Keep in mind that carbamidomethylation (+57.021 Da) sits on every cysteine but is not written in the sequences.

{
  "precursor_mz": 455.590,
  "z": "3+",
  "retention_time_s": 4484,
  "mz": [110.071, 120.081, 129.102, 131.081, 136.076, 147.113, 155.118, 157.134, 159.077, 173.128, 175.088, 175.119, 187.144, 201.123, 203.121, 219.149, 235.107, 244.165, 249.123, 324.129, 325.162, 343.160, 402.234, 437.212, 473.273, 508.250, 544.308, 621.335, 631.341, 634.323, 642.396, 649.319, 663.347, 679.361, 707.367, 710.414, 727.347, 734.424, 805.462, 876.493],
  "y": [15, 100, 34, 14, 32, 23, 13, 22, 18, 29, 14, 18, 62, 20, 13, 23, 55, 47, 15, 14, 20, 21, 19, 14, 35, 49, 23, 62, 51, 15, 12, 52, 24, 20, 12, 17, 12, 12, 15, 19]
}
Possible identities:
  DAHIALLSAASAPK | 0.99
Mods: none
Elemental formula: C60H101N17O19
Share of listed intensity explained: 38%
Cleavages seen: 10 of 13
Residues whose order the peaks leave open: D1-H3, S11-A12
Annotated peaks:
| m/z | ion |
|---|---|
| 147.11 | y1 |
| 244.17 | y2 |
| 402.23 | y4 |
| 473.27 | y5 |
| 544.31 | y6 |
| 631.34 | y7 |
| 324.13 | b3 |
| 437.21 | b4 |
| 508.25 | b5 |
| 621.34 | b6 |
| 734.42 | b7 |
| 129.10 | y1-H2O |
| 159.08 | a2 |
| 110.07 | imm H |

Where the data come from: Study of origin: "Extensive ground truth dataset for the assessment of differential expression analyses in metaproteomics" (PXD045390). The sample was digested using trypsin. Fragmentation: HCD; instrument: Orbitrap Exploris 480.